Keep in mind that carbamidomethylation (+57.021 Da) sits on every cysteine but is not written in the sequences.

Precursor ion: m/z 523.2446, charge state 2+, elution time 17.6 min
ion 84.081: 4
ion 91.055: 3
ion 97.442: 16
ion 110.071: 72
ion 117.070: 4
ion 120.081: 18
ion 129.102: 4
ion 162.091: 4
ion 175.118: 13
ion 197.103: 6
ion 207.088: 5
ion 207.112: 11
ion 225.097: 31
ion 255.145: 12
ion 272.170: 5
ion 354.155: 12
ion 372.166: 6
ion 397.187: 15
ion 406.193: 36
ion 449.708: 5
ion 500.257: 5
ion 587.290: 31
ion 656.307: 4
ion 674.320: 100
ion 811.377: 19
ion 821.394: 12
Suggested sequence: FSHSSNNPR
Confidence: 99%
Modified residues: none | Chemical formula: C43H64N16O15 | Intensity explained: 89% | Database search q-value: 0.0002 | Order not fixed by the main ion series: none
Peak labels: 110.071 -> imm(H); 120.081 -> imm(F); 175.118 -> y1; 197.103 -> internal SH-CO; 207.088 -> internal SH-H2O; 207.112 -> a2; 225.097 -> internal SH; 255.145 -> y2-NH3; 272.170 -> y2; 354.155 -> b3-H2O; 372.166 -> b3; 397.187 -> y7-H2O 2+; 406.193 -> y7 2+; 449.708 -> y8 2+; 500.257 -> y4; 587.290 -> y5; 656.307 -> y6-H2O; 674.320 -> y6; 811.377 -> y7

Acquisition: Species of origin: Mus musculus. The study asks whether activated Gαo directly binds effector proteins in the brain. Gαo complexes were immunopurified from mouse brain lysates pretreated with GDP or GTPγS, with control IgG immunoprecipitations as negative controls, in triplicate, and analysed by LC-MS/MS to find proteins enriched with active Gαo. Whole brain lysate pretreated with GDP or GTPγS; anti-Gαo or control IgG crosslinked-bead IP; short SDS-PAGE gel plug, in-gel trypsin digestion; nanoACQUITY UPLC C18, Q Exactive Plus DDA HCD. Experimental condition: material: whole brain lysate immunoprecipitate; treatment: anti-Gαo IP, GTPγS; dose: 100 µM nucleotide; extract: gel plug in-gel tryptic digest. Proteins were proteolysed with trypsin. Which instrument? Q Exactive Plus.